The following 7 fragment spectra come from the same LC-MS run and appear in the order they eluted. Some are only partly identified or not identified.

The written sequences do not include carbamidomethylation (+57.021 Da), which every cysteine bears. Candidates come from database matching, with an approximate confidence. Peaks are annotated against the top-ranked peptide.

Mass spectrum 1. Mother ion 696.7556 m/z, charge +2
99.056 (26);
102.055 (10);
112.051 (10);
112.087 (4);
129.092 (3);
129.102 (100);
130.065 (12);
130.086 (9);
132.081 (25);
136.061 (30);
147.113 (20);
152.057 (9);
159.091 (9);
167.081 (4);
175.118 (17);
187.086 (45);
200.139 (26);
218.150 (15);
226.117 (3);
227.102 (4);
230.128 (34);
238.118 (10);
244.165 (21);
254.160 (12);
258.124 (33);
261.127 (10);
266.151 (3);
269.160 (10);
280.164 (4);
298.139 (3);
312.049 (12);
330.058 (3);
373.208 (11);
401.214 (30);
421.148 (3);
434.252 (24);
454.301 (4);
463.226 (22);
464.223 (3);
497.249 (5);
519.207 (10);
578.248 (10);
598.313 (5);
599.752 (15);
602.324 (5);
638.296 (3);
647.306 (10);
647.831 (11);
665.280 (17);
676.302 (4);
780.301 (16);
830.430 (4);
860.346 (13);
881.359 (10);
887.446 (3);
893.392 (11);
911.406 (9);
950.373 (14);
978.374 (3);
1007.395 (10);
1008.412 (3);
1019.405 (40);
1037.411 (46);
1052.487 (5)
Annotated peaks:
- 175.118: y1+
- 463.226: y4+
- 578.248: y5+
- 665.280: y6+
- 780.301: y7+
- 881.359: y8+
- 258.124: b2+
- 950.373: y9-H3PO4+
- 1037.411: y10-H3PO4+
- 519.207: y10-H3PO4++
- 230.128: a2+
- 112.087: imm R-NH3
- 159.091: imm W
Sequence: AWSS[Phospho]TDSDSSNR
Chance of being right: 90%
Competing matches: AWS[Phospho]STDSDSSNR - 10%
The site of the modification is ambiguous.
Elemental formula: C51H78N17O27P
Error: -1.7 ppm
Share of listed intensity explained: 27%
Residues the ladder does not order: A1-W2, S3-S4, S9-N11

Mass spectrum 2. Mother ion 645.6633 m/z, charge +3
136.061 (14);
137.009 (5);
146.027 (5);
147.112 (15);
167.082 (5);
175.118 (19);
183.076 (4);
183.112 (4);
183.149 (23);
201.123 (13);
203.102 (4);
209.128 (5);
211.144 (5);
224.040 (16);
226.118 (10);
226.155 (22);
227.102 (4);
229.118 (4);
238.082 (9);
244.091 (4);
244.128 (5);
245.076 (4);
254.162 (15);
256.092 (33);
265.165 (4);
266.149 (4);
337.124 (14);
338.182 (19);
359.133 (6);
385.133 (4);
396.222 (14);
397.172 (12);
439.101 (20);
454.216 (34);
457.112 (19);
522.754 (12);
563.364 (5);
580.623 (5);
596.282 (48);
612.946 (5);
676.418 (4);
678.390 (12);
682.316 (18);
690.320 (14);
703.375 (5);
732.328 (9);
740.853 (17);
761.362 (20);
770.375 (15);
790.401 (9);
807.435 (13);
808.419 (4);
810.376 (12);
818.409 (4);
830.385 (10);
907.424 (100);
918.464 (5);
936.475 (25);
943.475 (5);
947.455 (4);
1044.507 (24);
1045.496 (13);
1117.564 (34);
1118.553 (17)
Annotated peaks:
- 175.118: y1+
- 338.182: y2+
- 682.316: y5+
- 810.376: y6+
- 907.424: y7+
- 454.216: y7++
- 1117.564: y9+
- 226.155: b2+
- 690.320: b6+
- 818.409: b7+
- 397.172: y6-NH3++
- 209.128: b2-NH3+
- 396.222: b4-H3PO4+
- 790.401: b14-H2O++
Sequence: KPTS[Phospho]PVKPIPQNTEYR
Chance of being right: 75%
Competing matches: KPT[Phospho]SPVKPIPQNTEYR - 20%
The site of the modification is ambiguous.

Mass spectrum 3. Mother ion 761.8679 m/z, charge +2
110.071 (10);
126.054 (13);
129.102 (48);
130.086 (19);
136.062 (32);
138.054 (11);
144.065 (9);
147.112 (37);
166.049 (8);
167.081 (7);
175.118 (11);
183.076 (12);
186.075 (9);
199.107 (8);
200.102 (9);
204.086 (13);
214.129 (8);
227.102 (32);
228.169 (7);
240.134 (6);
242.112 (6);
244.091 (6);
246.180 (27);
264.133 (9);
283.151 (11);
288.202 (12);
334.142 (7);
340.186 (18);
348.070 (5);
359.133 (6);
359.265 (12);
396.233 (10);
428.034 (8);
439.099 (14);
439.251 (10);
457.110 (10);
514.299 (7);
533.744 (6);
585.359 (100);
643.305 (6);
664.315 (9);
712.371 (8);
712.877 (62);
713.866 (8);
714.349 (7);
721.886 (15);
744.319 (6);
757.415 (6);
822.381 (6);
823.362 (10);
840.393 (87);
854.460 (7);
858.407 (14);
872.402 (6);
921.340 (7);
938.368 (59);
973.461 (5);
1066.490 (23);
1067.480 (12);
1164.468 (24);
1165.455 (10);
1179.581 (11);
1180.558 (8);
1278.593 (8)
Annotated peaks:
- 147.112: y1+
- 246.180: y2+
- 359.265: y3+
- 585.359: y5+
- 214.129: b2+
- 938.368: b9+
- 1164.468: b11+
- 129.102: y1-H2O+
- 130.086: y1-NH3+
- 228.169: y2-H2O+
- 283.151: b3-H3PO4+
- 396.233: b4-H3PO4+
- 840.393: b9-H3PO4+
- 921.340: b9-NH3+
- 1066.490: b11-H3PO4+
- 533.744: b11-H3PO4++
- 1179.581: b12-H3PO4+
- 712.877: parent-H3PO4++
- 199.107: int. PE-CO
- 227.102: int. PE
- 244.091: int. AGD
- 340.186: int. PEI
- 439.251: int. PEIV
Sequence: RGS[Phospho]LSNAGDPEIVK
Chance of being right: 75%
Competing matches: RGSLS[Phospho]NAGDPEIVK - 20%
The site of the modification is ambiguous.
Species: Macaca mulatta

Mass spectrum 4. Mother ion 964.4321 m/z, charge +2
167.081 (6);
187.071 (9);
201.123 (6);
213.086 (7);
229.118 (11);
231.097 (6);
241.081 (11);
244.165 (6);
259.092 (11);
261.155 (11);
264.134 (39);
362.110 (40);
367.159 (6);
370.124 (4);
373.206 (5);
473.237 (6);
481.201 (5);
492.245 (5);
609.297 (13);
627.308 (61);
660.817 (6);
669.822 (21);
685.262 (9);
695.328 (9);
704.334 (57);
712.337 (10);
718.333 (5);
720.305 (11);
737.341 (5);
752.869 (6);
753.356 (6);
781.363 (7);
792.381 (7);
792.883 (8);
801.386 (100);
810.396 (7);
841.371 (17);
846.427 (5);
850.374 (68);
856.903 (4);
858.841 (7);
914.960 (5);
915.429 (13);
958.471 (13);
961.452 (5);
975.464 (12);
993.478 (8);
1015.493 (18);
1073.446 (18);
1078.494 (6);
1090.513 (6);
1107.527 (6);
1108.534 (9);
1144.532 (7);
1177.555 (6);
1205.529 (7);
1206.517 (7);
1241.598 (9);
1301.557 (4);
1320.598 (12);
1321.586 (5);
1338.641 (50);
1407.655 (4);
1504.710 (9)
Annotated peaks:
- 261.155: y3+
- 473.237: y5+
- 627.308: y7+
- 958.471: y10+
- 1015.493: y11+
- 1144.532: y12+
- 1241.598: y13+
- 1338.641: y14+
- 669.822: y14++
- 850.374: y17++
- 229.118: b2+
- 1301.557: b12+
- 609.297: y7-H2O+
- 660.817: y14-H2O++
- 1407.655: y15-H3PO4+
- 704.334: y15-H3PO4++
- 1504.710: y16-H3PO4+
- 801.386: y17-H3PO4++
- 841.371: y17-H2O++
- 492.245: b5-H3PO4+
- 201.123: a2+
- 187.071: int. EG
- 213.086: int. PD
- 362.110: int. PPS[Phospho]
- 367.159: int. PGPD
- 481.201: int. PGPDGG
- 685.262: int. PPS[Phospho]PPE
Sequence: VEPPS[Phospho]PPEGPPHPGPDGGK
Chance of being right: 99%
Competing matches: none
Elemental formula: C82H123N22O30P
Error: -0.9 ppm
Share of listed intensity explained: 65%
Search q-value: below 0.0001
Species: Macaca mulatta
Residues the ladder does not order: V1-E2, P3-S5, P10-H12, P13-G14, P15-D16, G17-K19

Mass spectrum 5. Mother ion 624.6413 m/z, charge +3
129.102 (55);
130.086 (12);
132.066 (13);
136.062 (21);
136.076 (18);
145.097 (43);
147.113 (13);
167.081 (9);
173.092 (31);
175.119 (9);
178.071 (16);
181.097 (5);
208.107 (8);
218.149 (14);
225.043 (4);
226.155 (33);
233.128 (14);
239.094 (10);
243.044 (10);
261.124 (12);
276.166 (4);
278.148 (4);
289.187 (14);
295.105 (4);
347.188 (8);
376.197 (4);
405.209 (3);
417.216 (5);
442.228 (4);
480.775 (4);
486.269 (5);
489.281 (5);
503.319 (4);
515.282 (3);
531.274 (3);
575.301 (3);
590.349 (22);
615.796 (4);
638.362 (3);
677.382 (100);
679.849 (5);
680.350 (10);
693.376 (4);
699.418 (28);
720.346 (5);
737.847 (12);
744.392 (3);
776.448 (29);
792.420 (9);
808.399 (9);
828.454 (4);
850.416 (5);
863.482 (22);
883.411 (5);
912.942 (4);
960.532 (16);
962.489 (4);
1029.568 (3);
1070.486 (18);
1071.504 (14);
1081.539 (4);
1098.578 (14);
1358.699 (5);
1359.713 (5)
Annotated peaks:
- 147.113: y1+
- 218.149: y2+
- 289.187: y3+
- 145.097: y3++
- 503.319: y5+
- 590.349: y6+
- 677.382: y7+
- 776.448: y8+
- 863.482: y9+
- 960.532: y10+
- 480.775: y10++
- 737.847: y14++
- 850.416: y16++
- 173.092: b2+
- 129.102: y1-H2O+
- 130.086: y1-NH3+
- 1029.568: y11-H3PO4+
- 515.282: y11-H3PO4++
- 226.155: int. PK
- 233.128: int. PY-CO
- 261.124: int. PY
- 486.269: int. PKPY
- 136.076: imm Y
Sequence: ATPKPYSS[Phospho]PSVSSTLAAK
Chance of being right: 90%
Competing matches: ATPKPYS[Phospho]SPSVSSTLAAK - 5%
The site of the modification is ambiguous.
Elemental formula: C79H131N20O30P
Error: -3.0 ppm
Share of listed intensity explained: 61%
Residues the ladder does not order: A1-T2, P3-K4, P5-S8, T14-L15

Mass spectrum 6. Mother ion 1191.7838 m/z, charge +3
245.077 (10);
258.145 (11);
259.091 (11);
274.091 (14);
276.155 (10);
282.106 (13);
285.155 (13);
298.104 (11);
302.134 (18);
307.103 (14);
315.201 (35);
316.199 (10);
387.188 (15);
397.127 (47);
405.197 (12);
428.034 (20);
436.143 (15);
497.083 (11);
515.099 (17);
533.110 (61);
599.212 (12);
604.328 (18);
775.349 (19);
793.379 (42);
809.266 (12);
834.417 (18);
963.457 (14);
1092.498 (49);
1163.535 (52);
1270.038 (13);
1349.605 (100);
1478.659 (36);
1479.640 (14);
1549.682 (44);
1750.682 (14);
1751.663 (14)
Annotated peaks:
- 276.155: y2+
- 405.197: y3+
- 604.328: y5+
- 834.417: y7+
- 963.457: y8+
- 1092.498: y9+
- 1163.535: y10+
- 1349.605: y12+
- 1478.659: y13+
- 1549.682: y14+
- 775.349: y14++
- 258.145: y2-H2O+
- 387.188: y3-H2O+
- 809.266: b7-H3PO4+
- 259.091: int. EE
- 302.134: int. TEA
Sequence: EGS[Phospho]S[Phospho]EKEEGEQEEGETEAEGEAEETEAKEEK
Chance of being right: 80%
Competing matches: EGSS[Phospho]EKEEGEQEEGET[Phospho]EAEGEAEETEAKEEK - 5%; EGS[Phospho]SEKEEGEQEEGET[Phospho]EAEGEAEETEAKEEK - 5%
The site of the modification is ambiguous.
Species: Macaca mulatta

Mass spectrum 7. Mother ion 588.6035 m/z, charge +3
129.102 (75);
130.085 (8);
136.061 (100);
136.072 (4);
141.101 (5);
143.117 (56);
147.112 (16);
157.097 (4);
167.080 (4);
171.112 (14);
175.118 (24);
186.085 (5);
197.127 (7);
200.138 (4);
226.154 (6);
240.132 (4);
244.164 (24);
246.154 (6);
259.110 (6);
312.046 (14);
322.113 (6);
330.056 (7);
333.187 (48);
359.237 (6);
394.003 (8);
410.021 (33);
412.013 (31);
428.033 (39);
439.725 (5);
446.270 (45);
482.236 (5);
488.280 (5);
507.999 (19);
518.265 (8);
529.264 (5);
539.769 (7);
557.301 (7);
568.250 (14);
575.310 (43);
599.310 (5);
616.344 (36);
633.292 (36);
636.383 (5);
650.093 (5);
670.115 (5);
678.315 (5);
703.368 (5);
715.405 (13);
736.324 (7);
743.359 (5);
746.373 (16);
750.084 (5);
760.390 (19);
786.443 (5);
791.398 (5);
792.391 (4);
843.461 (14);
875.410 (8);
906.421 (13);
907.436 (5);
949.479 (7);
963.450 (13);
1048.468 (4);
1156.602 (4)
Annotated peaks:
- 175.118: y1+
- 333.187: y3+
- 446.270: y4+
- 575.310: y5+
- 703.368: y6+
- 760.390: y7+
- 875.410: y8+
- 171.112: b2+
- 557.301: y5-H2O+
- 743.359: y7-NH3+
- 529.264: y10-H3PO4++
- 240.132: b3-H2O+
- 678.315: b7-H3PO4+
- 791.398: b8-H3PO4+
- 906.421: b9-H3PO4+
- 963.450: b10-H3PO4+
- 143.117: a2+
Sequence: GLSDHVS[Phospho]LDGQELGTR
Chance of being right: 90%
Competing matches: GLS[Phospho]DHVSLDGQELGTR - 10%
The site of the modification is ambiguous.
Elemental formula: C69H115N22O30P
Error: -0.0 ppm
Share of listed intensity explained: 33%
Residues the ladder does not order: G1-L2, S3-L8, G14-T15

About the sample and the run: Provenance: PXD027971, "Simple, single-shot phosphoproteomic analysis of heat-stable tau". Species listed for the study: Macaca mulatta and Rattus norvegicus. Sample conditions: material: dorsolateral prefrontal cortex; time: 28.6 years of age; age group: aged; extract: heat-stable fraction, TiO2 phosphopeptide enrichment. The enzyme used for digestion was trypsin. Which instrument? Q Exactive.